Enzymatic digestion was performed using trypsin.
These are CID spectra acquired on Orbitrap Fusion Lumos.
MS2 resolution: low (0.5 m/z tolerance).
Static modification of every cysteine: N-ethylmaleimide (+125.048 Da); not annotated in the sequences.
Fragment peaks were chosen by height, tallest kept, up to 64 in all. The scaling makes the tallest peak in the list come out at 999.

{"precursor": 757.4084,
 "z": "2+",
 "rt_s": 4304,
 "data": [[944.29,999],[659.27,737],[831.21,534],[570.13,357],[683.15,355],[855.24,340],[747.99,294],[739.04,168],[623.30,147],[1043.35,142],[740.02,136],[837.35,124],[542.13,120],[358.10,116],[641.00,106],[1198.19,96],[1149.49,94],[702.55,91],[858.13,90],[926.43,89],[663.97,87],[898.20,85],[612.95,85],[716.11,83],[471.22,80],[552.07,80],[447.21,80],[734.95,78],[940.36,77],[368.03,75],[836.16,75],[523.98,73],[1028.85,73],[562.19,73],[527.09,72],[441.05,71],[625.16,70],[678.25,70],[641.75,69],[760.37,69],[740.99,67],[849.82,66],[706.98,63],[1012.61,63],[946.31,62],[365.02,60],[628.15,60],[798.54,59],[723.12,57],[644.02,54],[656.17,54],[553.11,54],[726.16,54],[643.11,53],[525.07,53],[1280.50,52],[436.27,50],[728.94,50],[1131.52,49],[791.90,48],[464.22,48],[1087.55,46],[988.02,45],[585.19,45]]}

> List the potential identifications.
LEDLVIATPDVGGSK, near certain

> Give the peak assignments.
y10: 944.29
y7: 659.27
y9: 831.21
b5: 570.13
b6: 683.15
b8: 855.24
precursor-H2O++: 747.99
y11: 1043.35
b8-H2O: 837.35
a5: 542.13
b3: 358.10
b4: 471.22
b5-H2O: 552.07
y5: 447.21
y6: 562.19
b13: 1280.50

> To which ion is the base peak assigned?
At m/z 944.29: y10, corresponding to the last 10 residues (IATPDVGGSK), charge 1+.

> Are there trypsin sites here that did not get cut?
None.